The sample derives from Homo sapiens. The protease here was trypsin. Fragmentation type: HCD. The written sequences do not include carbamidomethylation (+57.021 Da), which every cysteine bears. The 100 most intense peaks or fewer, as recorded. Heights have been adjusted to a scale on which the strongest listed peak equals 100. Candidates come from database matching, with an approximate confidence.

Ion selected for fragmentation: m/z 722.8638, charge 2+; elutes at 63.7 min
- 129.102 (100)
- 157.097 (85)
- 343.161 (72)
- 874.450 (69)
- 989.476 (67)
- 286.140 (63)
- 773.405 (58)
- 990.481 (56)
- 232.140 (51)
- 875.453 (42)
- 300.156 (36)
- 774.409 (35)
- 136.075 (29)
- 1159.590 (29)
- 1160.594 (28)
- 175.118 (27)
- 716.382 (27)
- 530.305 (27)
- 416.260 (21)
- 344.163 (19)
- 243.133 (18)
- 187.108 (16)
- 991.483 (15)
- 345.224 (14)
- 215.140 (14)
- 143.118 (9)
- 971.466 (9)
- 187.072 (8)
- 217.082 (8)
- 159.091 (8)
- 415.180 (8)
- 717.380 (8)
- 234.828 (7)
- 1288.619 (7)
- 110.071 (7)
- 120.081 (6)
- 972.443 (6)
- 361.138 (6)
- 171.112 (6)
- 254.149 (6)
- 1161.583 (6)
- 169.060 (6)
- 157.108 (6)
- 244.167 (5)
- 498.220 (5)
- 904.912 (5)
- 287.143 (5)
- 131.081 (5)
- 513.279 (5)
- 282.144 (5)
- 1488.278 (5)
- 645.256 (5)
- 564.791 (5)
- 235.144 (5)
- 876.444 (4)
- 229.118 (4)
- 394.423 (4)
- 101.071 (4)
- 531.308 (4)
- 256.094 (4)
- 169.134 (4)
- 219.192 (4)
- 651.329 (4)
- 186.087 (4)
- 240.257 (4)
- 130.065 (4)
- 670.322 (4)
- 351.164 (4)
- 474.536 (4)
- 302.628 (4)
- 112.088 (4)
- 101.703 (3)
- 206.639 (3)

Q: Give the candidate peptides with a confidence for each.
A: [Carbamyl]-LEGLDTGWNALGR - 0.99

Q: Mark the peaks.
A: 129.10 (a1) | 157.10 (b1) | 343.16 (b3) | 874.45 (y8) | 989.48 (y9) | 286.14 (b2) | 773.41 (y7) | 990.48 (y9 iso1) | 232.14 (y2) | 875.45 (y8 iso1) | 300.16 (EGL internal) | 774.41 (y7 iso1) | 1159.59 (y11) | 1160.59 (y11 iso1) | 175.12 (y1) | 716.38 (y6) | 530.31 (y5) | 416.26 (y4) | 344.16 (b3 iso1) | 991.48 (y9 iso2) | 345.22 (y3) | 143.12 (GL-CO internal) | 971.47 (y9-H2O) | 187.07 (EG internal) | 217.08 (DT internal) | 159.09 (imm(W)) | 415.18 (EGLD internal) | 717.38 (y6 iso1) | 1288.62 (y12) | 972.44 (y9-NH3) | 171.11 (GL internal) | 169.06 (EG-H2O internal) | 157.11 (y1-H2O) | 287.14 (b2 iso1) | 513.28 (y5-NH3) | 282.14 (EGL-H2O internal) | 229.12 (LD internal) | 531.31 (y5 iso1) | 186.09 (NA internal) | 112.09 (imm(R-NH3))

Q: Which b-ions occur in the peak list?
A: b1, b2 and b3.

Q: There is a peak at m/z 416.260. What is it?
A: The m/z 416.260 peak is y4, meaning the last 4 residues (ALGR), charge 1+.

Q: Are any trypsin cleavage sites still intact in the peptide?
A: No missed sites.